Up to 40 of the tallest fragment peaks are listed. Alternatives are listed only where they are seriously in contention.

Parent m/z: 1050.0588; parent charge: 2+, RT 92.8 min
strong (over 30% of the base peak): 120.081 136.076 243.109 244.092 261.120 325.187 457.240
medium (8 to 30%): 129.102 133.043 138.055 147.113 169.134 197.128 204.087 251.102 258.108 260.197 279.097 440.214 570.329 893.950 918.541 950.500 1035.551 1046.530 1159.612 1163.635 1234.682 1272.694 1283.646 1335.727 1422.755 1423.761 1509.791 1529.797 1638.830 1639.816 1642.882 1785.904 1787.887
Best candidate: DIPINHNLELIQELPVQN
Confidence: probable, 90%
Close rivals: nothing close
Monoisotopic mass: 2098.1059 Da
Precursor error: -1.3 ppm
Matched intensity: 43%
Cleavages seen: 6 of 17
Measured neutral mass: 2098.103 Da
Specificity: one end was not made by the enzyme
Order taken from the database: D1-E9, Q12-E13, P15-V16, Q17-N18
Fragment ions:
m/z 243.11: y2-H2O+
m/z 244.09: y2-NH3+
m/z 261.12: y2+
m/z 325.19: int. PIN
m/z 440.21: y4-NH3+
m/z 457.24: y4+
m/z 570.33: y5+
m/z 1046.53: b9+
m/z 1159.61: b10+
m/z 1272.69: b11+
m/z 1529.80: b13+
m/z 1642.88: b14+

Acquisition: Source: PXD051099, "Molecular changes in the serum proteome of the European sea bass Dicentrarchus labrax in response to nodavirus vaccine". The sample derives from Dicentrarchus labrax. Proteolysis: trypsin. Measured on Orbitrap Exploris 480.